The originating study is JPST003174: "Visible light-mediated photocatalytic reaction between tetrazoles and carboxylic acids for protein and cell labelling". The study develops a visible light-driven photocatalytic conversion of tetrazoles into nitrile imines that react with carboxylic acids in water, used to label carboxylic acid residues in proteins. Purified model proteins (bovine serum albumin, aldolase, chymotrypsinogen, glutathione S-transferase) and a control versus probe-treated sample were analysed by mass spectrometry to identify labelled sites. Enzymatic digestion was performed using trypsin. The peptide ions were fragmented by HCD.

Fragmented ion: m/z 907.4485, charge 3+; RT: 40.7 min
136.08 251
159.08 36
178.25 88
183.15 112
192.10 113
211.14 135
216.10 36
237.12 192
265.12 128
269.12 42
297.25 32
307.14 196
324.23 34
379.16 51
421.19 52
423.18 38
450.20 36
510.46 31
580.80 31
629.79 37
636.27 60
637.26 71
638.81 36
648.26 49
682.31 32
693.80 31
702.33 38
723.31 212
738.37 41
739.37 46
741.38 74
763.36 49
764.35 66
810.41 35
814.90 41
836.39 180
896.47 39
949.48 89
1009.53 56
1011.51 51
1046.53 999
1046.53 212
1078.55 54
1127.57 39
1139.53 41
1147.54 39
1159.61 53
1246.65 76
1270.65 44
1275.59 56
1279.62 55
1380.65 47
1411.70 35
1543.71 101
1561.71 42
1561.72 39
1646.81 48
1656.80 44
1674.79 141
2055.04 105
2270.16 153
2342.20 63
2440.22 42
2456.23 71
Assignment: YTNAN[Deamidated]TPDRLQQASLPLLSNTNC[Carbamidomethyl]K
Confidence: 0.98
PTMs: deamidation on N5 and carbamidomethylation on C23
Cleavages seen: 17 of 23
Observed mass: 2719.324 Da
Residues the ladder does not order: Y1-T2, P7-L10, N20-T21, C23-K24
What each peak is:
- Imm-Y, 136.08
- AS internal, 159.08
- LP-CO internal, 183.15
- LP internal, 211.14
- TN internal, 216.10
- a2, 237.12
- b2, 265.12
- y2, 307.14
- LPL internal, 324.23
- b3, 379.16
- y3, 421.19
- b4, 450.20
- b11-NH3 2+, 629.79
- y5, 636.27
- b6-H2O, 648.26
- b12 2+, 702.33
- y6, 723.31
- y7, 836.39
- y8, 949.48
- y9, 1046.53
- y19 2+, 1078.55
- y20-NH3 2+, 1127.57
- b10, 1147.54
- y10, 1159.61
- y11, 1246.65
- y23-NH3 2+, 1270.65
- b11, 1275.59
- b14-H2O, 1543.71
- b14, 1561.72
- a15, 1646.81
- b15-H2O, 1656.80
- b15, 1674.79
- y18, 2055.04
- y21, 2342.20
- y22, 2456.23